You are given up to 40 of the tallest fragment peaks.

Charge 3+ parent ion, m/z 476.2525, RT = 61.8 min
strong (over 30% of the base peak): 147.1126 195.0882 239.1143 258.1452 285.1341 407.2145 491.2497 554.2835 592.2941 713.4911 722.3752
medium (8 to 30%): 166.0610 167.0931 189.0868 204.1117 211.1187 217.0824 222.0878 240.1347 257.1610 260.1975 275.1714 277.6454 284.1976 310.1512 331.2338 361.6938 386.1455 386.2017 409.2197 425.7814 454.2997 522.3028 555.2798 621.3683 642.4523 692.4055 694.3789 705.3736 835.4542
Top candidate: (ac)-AHRFPALTSEQK, 99%
Modified residues: acetylation on the N-terminus
Elemental formula: C63H99N19O19
Monoisotopic mass: 1425.7365 Da
Precursor mass error: -0.6 ppm
Cleavages seen: 7 of 11
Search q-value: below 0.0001
From protein: Fructose-bisphosphate aldolase B (Aldob, P00884)
Species: Rattus norvegicus
Order not fixed by the main ion series: A1-R3, P5-A6, S9-E10
Assignments: y1 at 147.1126, y2 at 275.1714, y4 at 491.2497, y5 at 592.2941, y6 at 705.3736, b3 at 407.2145, b3++ at 204.1117, b4 at 554.2835, b4++ at 277.6454, b6 at 722.3752, b6++ at 361.6938, b7 at 835.4542, y2-H2O at 257.1610, y2-NH3 at 258.1452, y3-H2O at 386.2017, a6 at 694.3789, internal-TS at 189.0868, internal-SE at 217.0824

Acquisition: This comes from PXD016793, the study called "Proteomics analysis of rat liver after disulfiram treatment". Sample source (organism): Rattus norvegicus. Conditions of this sample: strain: Sprague-Dawley; material: liver; treatment: none (standard diet alone); dose: 0 mg/kg body weight; medium: standard diet; time: 12 weeks. The proteins underwent trypsin digestion. Acquisition: HCD on Q Exactive.